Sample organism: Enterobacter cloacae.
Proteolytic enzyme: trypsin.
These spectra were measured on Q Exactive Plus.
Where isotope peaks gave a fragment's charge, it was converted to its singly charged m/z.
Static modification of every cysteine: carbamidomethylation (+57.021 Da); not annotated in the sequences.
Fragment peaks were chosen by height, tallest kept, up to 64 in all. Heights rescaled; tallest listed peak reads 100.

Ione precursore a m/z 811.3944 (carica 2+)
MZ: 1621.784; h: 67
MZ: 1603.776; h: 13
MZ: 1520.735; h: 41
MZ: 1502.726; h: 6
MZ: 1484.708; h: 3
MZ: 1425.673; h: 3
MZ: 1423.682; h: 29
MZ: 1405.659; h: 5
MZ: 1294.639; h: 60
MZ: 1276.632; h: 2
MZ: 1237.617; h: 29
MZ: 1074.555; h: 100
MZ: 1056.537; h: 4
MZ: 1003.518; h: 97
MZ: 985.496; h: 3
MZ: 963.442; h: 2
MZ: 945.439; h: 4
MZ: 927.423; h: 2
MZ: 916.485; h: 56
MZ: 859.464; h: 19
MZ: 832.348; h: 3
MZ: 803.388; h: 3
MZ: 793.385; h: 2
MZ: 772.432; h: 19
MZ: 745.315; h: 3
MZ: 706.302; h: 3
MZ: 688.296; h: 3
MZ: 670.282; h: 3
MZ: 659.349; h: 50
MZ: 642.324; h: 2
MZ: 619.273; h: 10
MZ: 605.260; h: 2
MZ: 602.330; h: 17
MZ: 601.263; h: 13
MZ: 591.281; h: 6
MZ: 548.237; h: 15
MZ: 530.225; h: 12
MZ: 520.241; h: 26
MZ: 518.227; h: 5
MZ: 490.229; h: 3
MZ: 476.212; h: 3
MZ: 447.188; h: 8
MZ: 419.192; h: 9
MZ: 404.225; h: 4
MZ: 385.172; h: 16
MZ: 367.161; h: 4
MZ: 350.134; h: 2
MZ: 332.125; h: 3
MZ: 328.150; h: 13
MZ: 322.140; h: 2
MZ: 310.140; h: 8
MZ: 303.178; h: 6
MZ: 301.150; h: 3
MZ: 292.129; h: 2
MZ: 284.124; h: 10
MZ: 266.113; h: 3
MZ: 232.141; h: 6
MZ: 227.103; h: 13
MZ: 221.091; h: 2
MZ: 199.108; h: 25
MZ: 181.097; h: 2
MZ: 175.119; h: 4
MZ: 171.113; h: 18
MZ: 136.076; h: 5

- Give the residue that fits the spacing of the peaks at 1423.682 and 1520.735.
  A difference of 97.053 is observed; it matches proline (P), residue mass 97.053.

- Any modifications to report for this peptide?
  Nope.

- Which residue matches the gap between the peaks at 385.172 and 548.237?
  The separation is 163.065, consistent with tyrosine (Y) at residue mass 163.063.

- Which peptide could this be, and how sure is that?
  TPEGYASGSLGPTTAGR
Estimated probability: 0.99

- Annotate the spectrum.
  136.076,imm Y
171.113,a2
175.119,y1
181.097,b2-H2O
199.108,b2
221.091,GY internal
227.103,PE internal
232.141,y2
266.113,PEG-H2O internal
284.124,PEG internal
292.129,GYA internal
303.178,y3
310.140,b3-H2O
322.140,YAS internal
328.150,b3
332.125,EGY-H2O internal
350.134,EGY internal
367.161,b4-H2O
385.172,b4
404.225,y4
447.188,PEGY internal
518.227,PEGYA internal
520.241,a5
530.225,b5-H2O
548.237,b5
591.281,a6
601.263,b6-H2O
602.330,y6
605.260,PEGYAS internal
619.273,b6
642.324,y7-NH3
659.349,y7
688.296,b7-H2O
706.302,b7
745.315,b8-H2O
772.432,y8
832.348,b9-H2O
859.464,y9
916.485,y10
945.439,b10-H2O
963.442,b10
1003.518,y11
1056.537,y12-H2O
1074.555,y12
1237.617,y13
1276.632,y14-H2O
1294.639,y14
1423.682,y15
1502.726,y16-H2O
1520.735,y16
1621.784,prec

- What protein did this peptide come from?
  Fumarate hydratase class I (DP202_16935, A0A330GG43), residues 427 to 443; number of other genes with the same peptide: 17.

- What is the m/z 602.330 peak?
  m/z: 602.330 | Ion: y6 | Description: the last 6 residues (PTTAGR), charge 1+